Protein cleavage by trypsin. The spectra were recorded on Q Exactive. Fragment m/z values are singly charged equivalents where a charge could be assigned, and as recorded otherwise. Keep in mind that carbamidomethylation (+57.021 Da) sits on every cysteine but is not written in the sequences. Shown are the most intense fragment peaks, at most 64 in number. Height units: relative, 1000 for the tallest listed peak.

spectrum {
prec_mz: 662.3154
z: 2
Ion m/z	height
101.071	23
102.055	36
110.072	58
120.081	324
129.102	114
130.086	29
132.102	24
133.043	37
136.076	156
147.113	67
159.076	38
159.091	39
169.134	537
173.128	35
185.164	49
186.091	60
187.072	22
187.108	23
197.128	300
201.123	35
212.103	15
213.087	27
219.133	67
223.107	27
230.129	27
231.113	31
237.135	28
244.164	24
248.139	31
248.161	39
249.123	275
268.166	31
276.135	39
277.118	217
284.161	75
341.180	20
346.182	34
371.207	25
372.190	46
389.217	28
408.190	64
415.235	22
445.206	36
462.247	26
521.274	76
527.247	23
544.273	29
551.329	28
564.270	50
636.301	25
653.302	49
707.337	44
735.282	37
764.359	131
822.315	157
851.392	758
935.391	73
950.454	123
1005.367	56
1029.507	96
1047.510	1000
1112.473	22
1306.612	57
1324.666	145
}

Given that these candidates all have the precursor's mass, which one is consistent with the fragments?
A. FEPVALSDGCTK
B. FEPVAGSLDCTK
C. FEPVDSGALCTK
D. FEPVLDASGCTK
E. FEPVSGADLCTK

E = FEPVSGADLCTK. In terms of matched b and y ions, the counts are 8 for A, 9 for B, 8 for C, 7 for D and 11 for E.

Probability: 0.99
Ion assignments: 147.113 y_1, 248.161 y_2, 408.190 y_3, 521.274 y_4, 636.301 y_5, 707.337 y_6, 764.359 y_7, 851.392 y_8, 950.454 y_9, 1047.510 y_10, 277.118 b_2, 129.102 y_1-H2O, 130.086 y_1-NH3, 1029.507 y_10-H2O, 249.123 a_2, 159.076 internal AD-CO, 169.134 internal PV-CO, 187.072 internal AD, 187.108 internal VS, 197.128 internal PV, 284.161 internal PVS, 341.180 internal PVSG, 527.247 internal PVSGAD, 102.055 immonium E, 120.081 immonium F, 133.043 immonium C(cam)